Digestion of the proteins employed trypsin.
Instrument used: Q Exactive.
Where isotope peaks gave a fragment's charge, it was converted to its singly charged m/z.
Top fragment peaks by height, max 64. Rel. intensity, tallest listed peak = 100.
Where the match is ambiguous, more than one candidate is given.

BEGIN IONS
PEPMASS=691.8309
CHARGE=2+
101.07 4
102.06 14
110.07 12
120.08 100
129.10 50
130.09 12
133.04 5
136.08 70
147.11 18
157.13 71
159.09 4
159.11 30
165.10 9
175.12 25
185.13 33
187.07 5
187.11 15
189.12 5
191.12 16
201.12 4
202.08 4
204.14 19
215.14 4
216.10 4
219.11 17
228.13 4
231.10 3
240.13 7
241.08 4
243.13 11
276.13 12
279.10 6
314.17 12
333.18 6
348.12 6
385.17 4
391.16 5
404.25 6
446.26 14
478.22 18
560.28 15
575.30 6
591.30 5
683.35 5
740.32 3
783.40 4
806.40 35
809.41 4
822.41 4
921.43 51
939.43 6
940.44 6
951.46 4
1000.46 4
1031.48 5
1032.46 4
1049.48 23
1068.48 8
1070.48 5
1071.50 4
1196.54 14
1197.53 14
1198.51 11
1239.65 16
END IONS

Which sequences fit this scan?
SVFQDSQISTDR (0.99)

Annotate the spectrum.
y1 (175.12); y4 (478.22); y7 (806.40); y8 (921.43); y9 (1049.48); y10 (1196.54); b2 (187.11); y9-H2O (1031.48); y9-NH3 (1032.46); a2 (159.11); FQD internal (391.16); Q immonium (101.07); F immonium (120.08)

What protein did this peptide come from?
Dynein heavy chain, putative (Tb08.28L1.260, Q57YY8), residues 468 to 479.

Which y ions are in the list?
y1, y4, y7, y8, y9 and y10.

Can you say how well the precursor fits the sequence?
Since the calculated m/z is 691.8310, the error works out to -0.1 ppm.